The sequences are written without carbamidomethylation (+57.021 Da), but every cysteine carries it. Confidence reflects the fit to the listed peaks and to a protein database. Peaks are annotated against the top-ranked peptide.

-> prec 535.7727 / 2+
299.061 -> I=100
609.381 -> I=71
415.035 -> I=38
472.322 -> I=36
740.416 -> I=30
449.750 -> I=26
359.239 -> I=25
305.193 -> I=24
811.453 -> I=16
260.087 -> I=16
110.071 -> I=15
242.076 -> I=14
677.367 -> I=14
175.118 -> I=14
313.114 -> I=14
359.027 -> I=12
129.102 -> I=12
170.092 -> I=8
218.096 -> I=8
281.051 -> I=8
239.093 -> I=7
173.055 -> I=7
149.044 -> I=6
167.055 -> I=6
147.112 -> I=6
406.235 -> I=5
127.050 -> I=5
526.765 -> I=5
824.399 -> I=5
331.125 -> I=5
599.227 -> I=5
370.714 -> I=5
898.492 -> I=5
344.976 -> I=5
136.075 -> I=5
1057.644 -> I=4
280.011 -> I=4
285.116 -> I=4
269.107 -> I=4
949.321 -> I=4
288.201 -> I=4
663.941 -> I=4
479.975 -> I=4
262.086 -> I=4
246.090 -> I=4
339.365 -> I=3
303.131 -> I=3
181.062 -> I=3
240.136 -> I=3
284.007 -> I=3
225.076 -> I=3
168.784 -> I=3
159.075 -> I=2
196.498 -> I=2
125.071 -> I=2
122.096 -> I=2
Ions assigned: 609.381 y5, 472.322 y4, 740.416 y6, 449.750 y8++, 359.239 y3, 305.193 y5++, 811.453 y7, 260.087 b3, 110.071 imm(H), 242.076 b3-H2O, 175.118 y1, 313.114 b4-H2O, 173.055 b2, 406.235 y7++, 526.765 prec-H2O++, 331.125 b4, 599.227 b6, 370.714 y6++, 898.492 y8, 269.107 int(MH), 288.201 y2, 303.131 a4, 159.075 int(SA)
Best hit: GDSAMHLALR (confidence 99%)
Molecular formula: C44H75N15O14S
Error: -2.8 ppm
Bonds covered: 8 of 9
Precursor neutral mass: 1069.531 Da

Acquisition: Taxon: Homo sapiens. The method of fragmentation was HCD.